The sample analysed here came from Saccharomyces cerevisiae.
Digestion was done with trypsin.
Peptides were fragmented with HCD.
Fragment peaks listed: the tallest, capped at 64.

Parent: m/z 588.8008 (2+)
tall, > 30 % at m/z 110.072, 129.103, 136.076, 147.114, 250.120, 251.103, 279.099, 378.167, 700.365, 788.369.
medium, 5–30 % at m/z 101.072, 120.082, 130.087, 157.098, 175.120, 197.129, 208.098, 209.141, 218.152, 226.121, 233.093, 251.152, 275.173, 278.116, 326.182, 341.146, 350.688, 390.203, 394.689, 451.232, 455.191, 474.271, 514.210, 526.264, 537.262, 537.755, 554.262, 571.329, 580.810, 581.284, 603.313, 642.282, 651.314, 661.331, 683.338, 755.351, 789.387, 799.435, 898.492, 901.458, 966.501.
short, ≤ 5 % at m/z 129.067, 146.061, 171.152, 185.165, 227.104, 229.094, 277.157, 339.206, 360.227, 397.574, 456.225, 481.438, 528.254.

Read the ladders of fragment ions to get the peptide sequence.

Taking the precursor at m/z 588.8008 with its charge of 2+, we get a neutral mass of 1175.587 Da.

y ions: C-terminus first, starting mass water plus a proton (19.018):
y1 147.114: +128.096 = K
y3 360.227: +213.113 = a mass that would fit G + R, or N + V
y4 474.271: +114.044 = N
y5 603.313: +129.042 = E
y6 700.365: +97.052 = P
y7 799.435: +99.070 = V
y8 898.492: +99.057 = V
MH+ exceeds the last y ion by 278.10, corresponding to a mass that would fit D + Y, or F + M

Beginning at a proton (1.007), read the b ions from the N-terminus:
b2 279.099: +278.092 = a mass that would fit D + Y, or F + M, or M + M(+15.99)
b3 378.167: +99.068 = V

Reading, N- to C-terminus: [278.092]VVPEN[213.113]K (unresolved stretches are given as masses).

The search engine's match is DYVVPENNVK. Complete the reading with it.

Gap 278.092 -> DY (278.090)
Gap 213.113 -> NV (213.111)
Whole peptide: calculated 1175.582 Da, measured 1175.587.

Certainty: almost certain, 99%
Marked peaks:
129.103: y(1)-H2O
130.087: y(1)-NH3
136.076: Imm-Y
147.114: y(1)
197.129: int. VP
227.104: int. PE
229.094: int. NN
251.103: a(2)
279.099: b(2)
341.146: int. PEN
350.688: y(6)^2
360.227: y(3)
378.167: b(3)
455.191: int. PENN
474.271: y(4)
554.262: int. PENNV
603.313: y(5)
683.338: y(6)-NH3
700.365: y(6)
799.435: y(7)
898.492: y(8)